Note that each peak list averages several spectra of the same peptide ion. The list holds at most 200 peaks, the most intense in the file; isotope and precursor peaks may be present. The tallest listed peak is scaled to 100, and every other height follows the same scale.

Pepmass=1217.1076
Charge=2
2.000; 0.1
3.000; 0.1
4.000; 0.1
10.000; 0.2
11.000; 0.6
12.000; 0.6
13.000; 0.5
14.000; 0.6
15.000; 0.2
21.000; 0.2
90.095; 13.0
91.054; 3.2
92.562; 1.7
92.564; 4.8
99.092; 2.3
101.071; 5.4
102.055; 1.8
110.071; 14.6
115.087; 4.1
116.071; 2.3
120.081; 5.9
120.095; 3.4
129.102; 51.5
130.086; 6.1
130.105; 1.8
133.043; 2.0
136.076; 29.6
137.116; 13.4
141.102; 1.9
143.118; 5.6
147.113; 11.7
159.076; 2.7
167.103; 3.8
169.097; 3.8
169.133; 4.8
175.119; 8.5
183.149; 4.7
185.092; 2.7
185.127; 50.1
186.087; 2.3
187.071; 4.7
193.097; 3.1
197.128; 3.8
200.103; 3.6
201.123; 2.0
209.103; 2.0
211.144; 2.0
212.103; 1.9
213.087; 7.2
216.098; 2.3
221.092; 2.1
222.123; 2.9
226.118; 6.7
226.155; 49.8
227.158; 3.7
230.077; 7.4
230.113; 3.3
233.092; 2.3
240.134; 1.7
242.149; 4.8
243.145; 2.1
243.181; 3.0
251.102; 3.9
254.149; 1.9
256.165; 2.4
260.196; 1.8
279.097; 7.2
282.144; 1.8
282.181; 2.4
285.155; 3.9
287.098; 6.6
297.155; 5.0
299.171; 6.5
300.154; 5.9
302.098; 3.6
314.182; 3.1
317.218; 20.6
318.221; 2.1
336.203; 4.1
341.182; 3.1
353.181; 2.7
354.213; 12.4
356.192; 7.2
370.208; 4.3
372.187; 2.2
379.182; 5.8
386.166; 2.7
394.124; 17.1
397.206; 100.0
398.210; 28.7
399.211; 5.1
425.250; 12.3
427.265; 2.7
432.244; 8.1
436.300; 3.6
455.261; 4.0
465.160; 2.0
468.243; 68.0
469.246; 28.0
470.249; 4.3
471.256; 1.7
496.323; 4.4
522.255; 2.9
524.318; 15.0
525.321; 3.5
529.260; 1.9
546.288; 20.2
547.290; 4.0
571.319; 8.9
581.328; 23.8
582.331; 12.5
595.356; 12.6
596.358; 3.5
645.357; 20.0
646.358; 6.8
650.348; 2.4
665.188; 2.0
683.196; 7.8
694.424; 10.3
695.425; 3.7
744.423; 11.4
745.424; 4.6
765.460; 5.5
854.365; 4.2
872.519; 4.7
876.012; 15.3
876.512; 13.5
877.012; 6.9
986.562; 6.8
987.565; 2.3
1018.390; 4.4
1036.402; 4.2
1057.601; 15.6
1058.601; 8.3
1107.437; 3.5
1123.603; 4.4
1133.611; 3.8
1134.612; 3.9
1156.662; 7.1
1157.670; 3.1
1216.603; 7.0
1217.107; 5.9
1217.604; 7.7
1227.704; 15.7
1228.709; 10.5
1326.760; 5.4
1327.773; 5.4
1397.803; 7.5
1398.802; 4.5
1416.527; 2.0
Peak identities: y1-H2O at 129.10 | Y immonium at 136.08 | internal DPKQ at 469.25 | y3 at 317.22 | y5 at 546.29 | y6 at 645.36 | b3 at 394.12 | y12 at 1227.70 | y10 at 1057.60 | y17++ at 876.01 | internal PKQAV at 524.32 | y17++ isotope at 876.51 | internal PKQAVA at 595.36 | internal PKQ at 354.21 | internal PKQA at 425.25 | y1 at 147.11 | y7 at 744.42 | y12 isotope at 1228.71 | y10 isotope at 1058.60 | y4 at 432.24 | b6 at 683.20 | parent++ isotope at 1217.60 | y14 at 1397.80 | b2 at 279.10 | internal AVAN at 356.19 | y11 at 1156.66 | y17++ 2nd isotope at 877.01 | y9 at 986.56 | y6 isotope at 646.36 | internal NDG at 287.10 | internal QAV at 299.17 | y1-NH3 at 130.09 | parent++ at 1217.11 | Q immonium at 101.07 | y13 at 1326.76 | y13 isotope at 1327.77 | internal AVA at 242.15 | y8 at 872.52 | y7 isotope at 745.42 | y14 isotope at 1398.80 | b9-H2O at 1018.39 | internal DPKQ isotope at 470.25 | internal QAVA at 370.21 | b9 at 1036.40 | y5 isotope at 547.29 | internal VAN at 285.16 | a2 at 251.10 | internal DDA at 302.10 | internal PKQAV isotope at 525.32 | b10 at 1107.44 | internal PKQAVA isotope at 596.36 | y11 isotope at 1157.67 | internal DPK at 341.18 | internal ANK at 314.18 | internal KQAV at 427.27 | internal VNDG at 386.17 | y9 isotope at 987.57 | y3 isotope at 318.22 | b4 at 465.16 | b6-H2O at 665.19 | y5-NH3 at 529.26 | y1-H2O isotope at 130.11 | y2 at 260.20 | internal DPKQ 2nd isotope at 471.26
Suggested sequence: YDDACDPKQAVAVANKVVNDGIK [0.99]
PTMs: none
Chemical formula: C104H169N29O36S
Monoisotopic mass: 2432.2006 Da
Share of listed intensity explained: 47%
Bonds covered: 18 of 22
Protein's organism: Escherichia coli
Order not fixed by the main ion series: Y1-D2, C5-D6, P7-Q9

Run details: The sample comes from Escherichia coli. How were the ions fragmented? By HCD.